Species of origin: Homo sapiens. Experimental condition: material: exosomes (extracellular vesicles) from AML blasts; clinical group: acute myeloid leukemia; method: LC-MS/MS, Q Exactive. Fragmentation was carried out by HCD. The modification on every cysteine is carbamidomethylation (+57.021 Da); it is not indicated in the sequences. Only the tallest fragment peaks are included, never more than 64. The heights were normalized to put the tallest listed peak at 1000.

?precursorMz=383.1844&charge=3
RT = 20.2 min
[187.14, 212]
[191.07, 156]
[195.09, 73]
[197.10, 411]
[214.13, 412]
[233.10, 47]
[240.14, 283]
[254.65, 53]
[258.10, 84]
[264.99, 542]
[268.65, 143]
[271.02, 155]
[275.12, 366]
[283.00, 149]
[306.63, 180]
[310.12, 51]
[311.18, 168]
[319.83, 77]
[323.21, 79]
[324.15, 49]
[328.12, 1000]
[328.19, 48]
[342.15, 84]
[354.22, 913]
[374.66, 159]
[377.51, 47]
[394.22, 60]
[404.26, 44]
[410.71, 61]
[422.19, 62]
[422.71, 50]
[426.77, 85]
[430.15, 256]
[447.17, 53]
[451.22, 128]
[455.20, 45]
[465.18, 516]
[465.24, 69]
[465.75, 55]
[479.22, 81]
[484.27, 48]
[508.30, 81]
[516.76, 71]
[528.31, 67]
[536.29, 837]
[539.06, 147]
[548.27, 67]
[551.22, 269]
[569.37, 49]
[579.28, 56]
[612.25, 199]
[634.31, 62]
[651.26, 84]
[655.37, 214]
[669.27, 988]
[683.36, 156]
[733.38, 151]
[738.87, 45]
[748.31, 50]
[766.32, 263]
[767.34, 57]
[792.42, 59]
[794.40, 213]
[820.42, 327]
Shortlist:
1. GRPAPGFHHGD [99%]
Mods: none | Elemental formula: C50H70N18O14 | Error: -0.5 ppm | Source protein: Far upstream element-binding protein 1 (FUBP1, Q96AE4) | Residues: 171-181 | Species: Homo sapiens | Order not shown by the fragments: G1-R2, G10-D11
Peak labels: 191.07 (y2), 195.09 (int(HG)), 197.10 (b2-NH3), 214.13 (b2), 233.10 (y4(2+)), 240.14 (b5(2+)), 268.65 (b6(2+)), 275.12 (int(HH)), 306.63 (y5(2+)), 310.12 (y3-H2O), 311.18 (b3), 328.12 (y3), 342.15 (int(GFH)), 374.66 (y7-H2O(2+)), 410.71 (b8(2+)), 422.19 (int(FHH)), 447.17 (y4-H2O), 465.18 (y4), 479.22 (int(GFHH)), 508.30 (a6), 536.29 (b6), 612.25 (y5), 651.26 (y6-H2O), 655.37 (a7), 669.27 (y6), 683.36 (b7), 748.31 (y7-H2O), 766.32 (y7), 792.42 (a8), 820.42 (b8)